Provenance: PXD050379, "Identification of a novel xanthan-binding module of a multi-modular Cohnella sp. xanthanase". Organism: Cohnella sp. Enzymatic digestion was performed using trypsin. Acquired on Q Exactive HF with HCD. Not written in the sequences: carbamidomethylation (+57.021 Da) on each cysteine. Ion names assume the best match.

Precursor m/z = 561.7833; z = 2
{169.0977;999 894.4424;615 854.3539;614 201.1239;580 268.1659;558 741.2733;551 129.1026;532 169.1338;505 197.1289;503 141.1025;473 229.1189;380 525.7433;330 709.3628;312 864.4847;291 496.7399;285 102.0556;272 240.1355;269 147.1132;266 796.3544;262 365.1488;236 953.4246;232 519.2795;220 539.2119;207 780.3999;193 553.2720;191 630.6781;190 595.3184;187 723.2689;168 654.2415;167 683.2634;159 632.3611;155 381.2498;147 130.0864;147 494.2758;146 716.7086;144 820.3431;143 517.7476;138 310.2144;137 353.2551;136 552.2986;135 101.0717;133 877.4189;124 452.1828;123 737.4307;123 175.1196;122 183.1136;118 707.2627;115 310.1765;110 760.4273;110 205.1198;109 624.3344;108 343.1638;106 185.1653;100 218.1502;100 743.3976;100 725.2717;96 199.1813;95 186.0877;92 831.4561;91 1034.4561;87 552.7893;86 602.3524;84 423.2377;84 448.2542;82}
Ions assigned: 175.1196 = y1 +R | 423.2377 = y3 +FT | 494.2758 = y4 +A | 595.3184 = y5 +T | 709.3628 = y6 +N | 780.3999 = y7 +A | 894.4424 = y8 +N | 229.1189 = b2 +VE | 343.1638 = b3 +N | 877.4189 = y8-NH3 | 201.1239 = a2 | 553.2720 = precursor-NH3 2+ | 102.0556 = imm E
What it could be:
1. VENANTAFTR, probability 99%
Mass error: +4.9 ppm
Backbone bonds with an ion: 7 of 9
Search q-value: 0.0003
Source protein: Phosphoribosylformylglycinamidine synthase subunit PurQ (purQ, A0ABT6TN01)
Residues: 119-128
Precursor neutral mass: 1121.552 Da
Residues whose order the peaks leave open: V1-E2, F8-T9